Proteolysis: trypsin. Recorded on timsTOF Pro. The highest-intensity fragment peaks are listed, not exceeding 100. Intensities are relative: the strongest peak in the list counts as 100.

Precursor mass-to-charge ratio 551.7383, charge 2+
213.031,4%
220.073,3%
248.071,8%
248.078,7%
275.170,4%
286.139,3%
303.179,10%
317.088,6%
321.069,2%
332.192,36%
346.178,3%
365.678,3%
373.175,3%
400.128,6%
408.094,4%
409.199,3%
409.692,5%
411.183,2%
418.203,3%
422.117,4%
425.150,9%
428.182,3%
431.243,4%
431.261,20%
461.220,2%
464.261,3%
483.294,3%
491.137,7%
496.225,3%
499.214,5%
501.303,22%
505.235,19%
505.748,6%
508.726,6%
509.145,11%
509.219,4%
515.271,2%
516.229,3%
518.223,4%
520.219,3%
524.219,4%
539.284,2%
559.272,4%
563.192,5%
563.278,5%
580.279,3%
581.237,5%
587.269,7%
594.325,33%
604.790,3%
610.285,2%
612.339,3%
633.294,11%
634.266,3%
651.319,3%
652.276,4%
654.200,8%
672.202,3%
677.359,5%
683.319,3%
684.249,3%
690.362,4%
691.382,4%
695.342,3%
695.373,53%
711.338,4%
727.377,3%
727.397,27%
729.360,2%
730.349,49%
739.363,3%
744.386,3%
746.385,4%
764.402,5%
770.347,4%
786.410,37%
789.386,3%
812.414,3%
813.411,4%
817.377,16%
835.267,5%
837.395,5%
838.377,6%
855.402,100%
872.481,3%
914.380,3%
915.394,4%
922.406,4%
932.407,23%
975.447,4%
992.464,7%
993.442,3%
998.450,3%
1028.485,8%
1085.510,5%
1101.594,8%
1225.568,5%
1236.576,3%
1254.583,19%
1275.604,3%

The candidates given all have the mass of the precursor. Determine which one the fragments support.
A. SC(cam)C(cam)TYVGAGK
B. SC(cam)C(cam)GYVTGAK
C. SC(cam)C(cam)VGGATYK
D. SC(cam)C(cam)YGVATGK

A fits best. Matching the b and y ions to the spectrum gives 10 for A, 5 for B, 5 for C and 4 for D.

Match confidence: almost certain, 99%
Ion assignments: 275.17 [y3]; 332.19 [y4]; 431.26 [y5]; 594.33 [y6]; 695.37 [y7]; 855.40 [y8]; 248.07 [b2]; 408.09 [b3]; 509.15 [b4]; 672.20 [b5]; 677.36 [y7-H2O]; 837.40 [y8-H2O]; 838.38 [y8-NH3]; 499.21 [y9-H2O^2]; 491.14 [b4-H2O]; 654.20 [b5-H2O]; 220.07 [a2]; 422.12 [int. C(cam)C(cam)T]; 425.15 [int. C(cam)TY]; 524.22 [int. C(cam)TYV]